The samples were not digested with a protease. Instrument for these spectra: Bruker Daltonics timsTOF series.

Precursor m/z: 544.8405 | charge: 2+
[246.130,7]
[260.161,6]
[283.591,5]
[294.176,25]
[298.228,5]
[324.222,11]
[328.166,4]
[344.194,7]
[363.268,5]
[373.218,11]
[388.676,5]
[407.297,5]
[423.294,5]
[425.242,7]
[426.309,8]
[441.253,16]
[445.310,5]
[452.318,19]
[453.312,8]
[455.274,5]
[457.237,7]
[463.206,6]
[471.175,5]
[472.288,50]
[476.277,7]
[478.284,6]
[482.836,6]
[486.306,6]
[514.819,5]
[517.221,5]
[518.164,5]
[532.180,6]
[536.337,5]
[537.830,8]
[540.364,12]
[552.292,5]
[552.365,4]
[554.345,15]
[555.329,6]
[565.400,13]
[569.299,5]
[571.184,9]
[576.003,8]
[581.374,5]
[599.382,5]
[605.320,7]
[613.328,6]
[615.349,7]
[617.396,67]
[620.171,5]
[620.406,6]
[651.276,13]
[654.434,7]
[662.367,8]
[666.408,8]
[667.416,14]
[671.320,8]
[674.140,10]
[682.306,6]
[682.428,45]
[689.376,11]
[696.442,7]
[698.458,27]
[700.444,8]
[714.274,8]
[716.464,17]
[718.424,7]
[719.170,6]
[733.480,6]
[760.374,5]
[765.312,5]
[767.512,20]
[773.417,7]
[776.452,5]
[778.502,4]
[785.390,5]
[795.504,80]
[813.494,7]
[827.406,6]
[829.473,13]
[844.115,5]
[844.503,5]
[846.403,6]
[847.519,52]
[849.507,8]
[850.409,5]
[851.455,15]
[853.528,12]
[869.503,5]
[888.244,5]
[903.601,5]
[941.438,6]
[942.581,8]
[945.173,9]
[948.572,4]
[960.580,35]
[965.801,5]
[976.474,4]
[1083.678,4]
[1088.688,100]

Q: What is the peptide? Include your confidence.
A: KLMVPLLKF (confidence 99%)

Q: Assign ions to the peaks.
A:
- 1088.688: prec
- 795.504: b7
- 617.396: y5
- 847.519: y7
- 472.288: b4
- 682.428: b6
- 960.580: y8
- 294.176: y2
- 767.512: a7
- 452.318: int. PLLK
- 716.464: y6
- 441.253: int. LMVP
- 373.218: b3
- 324.222: int. PLL
- 453.312: b8-H2O^2+
- 344.194: int. LMV
- 654.434: a6
- 423.294: int. VPLL
- 536.337: prec-NH3^2+
- 455.274: b4-NH3
- 328.166: int. MVP
- 778.502: b7-NH3